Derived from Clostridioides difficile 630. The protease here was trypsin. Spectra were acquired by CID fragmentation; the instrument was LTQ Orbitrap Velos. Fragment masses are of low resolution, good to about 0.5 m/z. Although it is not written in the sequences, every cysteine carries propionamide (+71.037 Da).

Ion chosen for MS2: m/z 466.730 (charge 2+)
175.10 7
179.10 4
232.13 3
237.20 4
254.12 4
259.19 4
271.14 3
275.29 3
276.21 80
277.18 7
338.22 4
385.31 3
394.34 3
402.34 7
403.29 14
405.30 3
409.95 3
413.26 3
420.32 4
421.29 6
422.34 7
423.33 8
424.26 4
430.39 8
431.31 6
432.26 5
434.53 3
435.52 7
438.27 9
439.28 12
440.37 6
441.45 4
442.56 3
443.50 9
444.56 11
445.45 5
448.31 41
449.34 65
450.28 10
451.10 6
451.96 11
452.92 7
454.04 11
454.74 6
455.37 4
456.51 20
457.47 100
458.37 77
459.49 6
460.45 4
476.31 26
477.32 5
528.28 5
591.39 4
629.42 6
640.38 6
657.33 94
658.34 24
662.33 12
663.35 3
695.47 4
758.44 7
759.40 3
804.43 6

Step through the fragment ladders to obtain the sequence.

Precursor (2+) at m/z 466.730: neutral mass 931.445 Da.

For the y series, read from the C-terminus and start from water plus a proton (19.018):
y1 175.10: +156.08 = R
y2 276.21: +101.11 = T
y3 405.30: +129.09 = E
y4 476.31: +71.01 = A
y5 591.39: +115.08 = D
y6 662.33: +70.94 = A
Beyond the last y ion, up to the whole peptide (MH+): 270.12 = a mass that would fit N + R

b ladder as read from the N-terminus, with a proton (1.007) as the base:
b2 271.14: +270.13 = a mass that would fit N + R
b 528.28: +257.14 = a mass that would fit A + W, or E + K/Q, or R + T
b 657.33: +129.05 = E
b 758.44: +101.11 = T
From the final b ion to the whole peptide (MH+ minus water): 156.00 = R

Combined: {270.13}ADAETR. These steps give only the mass of each gap.

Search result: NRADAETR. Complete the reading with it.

NR weighs 270.144, for the gap of 270.13.
The whole peptide comes to 931.447 Da, against 931.445 measured.

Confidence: 99%
Peak labels: {"175.10": "y1", "254.12": "b2-NH3", "259.19": "y2-NH3", "271.14": "b2", "276.21": "y2", "405.30": "y3", "439.28": "b4-H2O", "457.47": "precursor-H2O++", "476.31": "y4", "477.32": "y4 isotope", "528.28": "b5", "591.39": "y5", "640.38": "b6-NH3", "657.33": "b6", "658.34": "b6 isotope", "662.33": "y6", "663.35": "y6 isotope", "758.44": "b7", "759.40": "b7 isotope"}